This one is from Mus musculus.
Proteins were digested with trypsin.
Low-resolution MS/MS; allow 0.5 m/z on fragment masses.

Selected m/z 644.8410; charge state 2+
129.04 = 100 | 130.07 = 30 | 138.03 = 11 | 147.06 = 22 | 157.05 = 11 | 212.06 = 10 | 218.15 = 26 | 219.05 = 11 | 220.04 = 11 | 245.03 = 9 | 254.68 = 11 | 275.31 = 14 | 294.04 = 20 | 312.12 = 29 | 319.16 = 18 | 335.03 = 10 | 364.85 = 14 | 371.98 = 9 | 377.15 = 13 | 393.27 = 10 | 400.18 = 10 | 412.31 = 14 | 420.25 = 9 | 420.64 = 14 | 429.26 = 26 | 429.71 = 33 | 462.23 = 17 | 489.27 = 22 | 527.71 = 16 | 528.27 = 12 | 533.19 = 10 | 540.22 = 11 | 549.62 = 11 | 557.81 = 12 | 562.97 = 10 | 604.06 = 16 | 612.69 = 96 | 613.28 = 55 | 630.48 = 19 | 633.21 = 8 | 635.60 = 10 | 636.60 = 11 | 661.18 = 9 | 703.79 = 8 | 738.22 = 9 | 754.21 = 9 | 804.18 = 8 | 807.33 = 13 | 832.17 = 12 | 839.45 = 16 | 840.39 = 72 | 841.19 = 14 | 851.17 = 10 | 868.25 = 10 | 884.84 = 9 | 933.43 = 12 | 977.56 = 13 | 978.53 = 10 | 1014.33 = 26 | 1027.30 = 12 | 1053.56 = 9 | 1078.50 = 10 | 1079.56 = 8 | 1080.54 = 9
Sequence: SSHHHGLTITAK 99%
Modifications: none; Calculated mass: 1287.6684 Da; Precursor error: -0.7 ppm; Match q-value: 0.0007; Protein: Protein AMBP (Ambp, Q07456); Location: 137-148; Precursor neutral mass: 1287.667 Da
Fragment assignments: 129.04 y1-H2O+, 147.06 y1+ or a2+, 157.05 b2-H2O+, 218.15 y2+, 294.04 b3-H2O+, 312.12 b3+, 319.16 y3+, 489.27 y9++, 533.19 y5+, 557.81 y10++, 738.22 b7-H2O+, 839.45 b8-H2O+, 840.39 y8+, 841.19 y8+ M+1, 977.56 y9+, 978.53 y9+ M+1, 1053.56 b10-H2O+